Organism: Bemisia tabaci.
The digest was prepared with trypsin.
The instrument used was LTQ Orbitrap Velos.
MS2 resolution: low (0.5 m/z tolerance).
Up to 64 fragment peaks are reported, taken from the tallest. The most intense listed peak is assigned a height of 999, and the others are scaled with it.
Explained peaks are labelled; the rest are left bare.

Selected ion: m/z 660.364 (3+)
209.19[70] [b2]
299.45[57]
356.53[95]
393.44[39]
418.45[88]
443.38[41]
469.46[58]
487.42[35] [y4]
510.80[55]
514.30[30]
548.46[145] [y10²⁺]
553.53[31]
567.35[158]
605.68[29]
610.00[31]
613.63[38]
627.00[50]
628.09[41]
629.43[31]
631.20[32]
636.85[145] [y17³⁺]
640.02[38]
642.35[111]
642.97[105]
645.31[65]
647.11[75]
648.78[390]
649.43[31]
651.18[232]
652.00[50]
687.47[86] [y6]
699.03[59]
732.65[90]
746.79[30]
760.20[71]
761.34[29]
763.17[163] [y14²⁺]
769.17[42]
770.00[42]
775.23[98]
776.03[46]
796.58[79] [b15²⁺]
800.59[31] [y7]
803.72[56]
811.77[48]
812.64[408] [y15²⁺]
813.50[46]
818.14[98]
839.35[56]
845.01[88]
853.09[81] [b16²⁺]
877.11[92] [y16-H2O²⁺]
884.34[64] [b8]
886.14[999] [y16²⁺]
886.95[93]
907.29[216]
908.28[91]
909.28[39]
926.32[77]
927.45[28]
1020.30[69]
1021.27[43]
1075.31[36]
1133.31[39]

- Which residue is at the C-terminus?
  Lysine, symbol K.

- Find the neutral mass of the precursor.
  The value is 1978.070 Da, the product of (m/z − 1.00728) and 3.

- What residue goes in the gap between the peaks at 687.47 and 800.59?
  That is a gap of 113.12, so it matches leucine or isoleucine (L/I) (residue mass 113.08).

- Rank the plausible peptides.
  AHFVSNIDGTHLAEVLKK, probability 99%

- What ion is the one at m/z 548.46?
  The peak at m/z 548.46 is the ion y10²⁺, which here means the last 10 residues (GTHLAEVLKK), charge 2+.